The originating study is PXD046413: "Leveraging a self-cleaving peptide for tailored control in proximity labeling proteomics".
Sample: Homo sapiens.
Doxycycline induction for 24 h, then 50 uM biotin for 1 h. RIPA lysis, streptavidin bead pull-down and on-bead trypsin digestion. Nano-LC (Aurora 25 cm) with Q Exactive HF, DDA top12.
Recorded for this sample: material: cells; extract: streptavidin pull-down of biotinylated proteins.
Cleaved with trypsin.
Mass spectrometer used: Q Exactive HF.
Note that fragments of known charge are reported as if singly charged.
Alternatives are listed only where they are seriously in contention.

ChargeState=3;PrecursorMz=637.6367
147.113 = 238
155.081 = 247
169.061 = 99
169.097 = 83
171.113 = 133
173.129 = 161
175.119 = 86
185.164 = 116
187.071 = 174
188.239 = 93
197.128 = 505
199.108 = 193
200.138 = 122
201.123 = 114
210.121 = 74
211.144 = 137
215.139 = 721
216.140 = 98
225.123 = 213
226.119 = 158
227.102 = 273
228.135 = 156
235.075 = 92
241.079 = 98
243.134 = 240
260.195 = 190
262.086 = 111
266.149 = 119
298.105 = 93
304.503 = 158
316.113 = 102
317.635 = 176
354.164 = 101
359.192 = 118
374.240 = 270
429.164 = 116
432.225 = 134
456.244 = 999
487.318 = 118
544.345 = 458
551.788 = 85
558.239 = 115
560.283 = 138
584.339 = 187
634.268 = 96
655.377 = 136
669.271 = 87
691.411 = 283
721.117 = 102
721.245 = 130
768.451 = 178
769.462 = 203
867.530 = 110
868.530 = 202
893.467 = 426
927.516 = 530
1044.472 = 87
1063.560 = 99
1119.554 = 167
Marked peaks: y1 +K at 147.113 | y2 +L at 260.195 | y3 +N at 374.240 | y4 +I at 487.318 | y5 +G at 544.345 | y6 +F at 691.411 | y8 +SD at 893.467 | y10 +PE at 1119.554 | y10^2+ at 560.283 | b2 +GP at 155.081 | b3 +A at 226.119 | b6 +FNM[Oxidation] at 634.268 | internal PESD at 429.164 | internal FGIN at 432.225
Likeliest peptide: GPAFNM[Oxidation]ASPESDFGINLK, probability 99%
Modifications: oxidation on M6 | Formula: C84H127N21O28S | Intensity explained: 27% | Bonds covered: 11 of 17 | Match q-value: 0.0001 | Neutral mass: 1909.888 Da | Order not shown by the fragments: G1-P2, F4-M6, A7-S8, P9-E10, S11-D12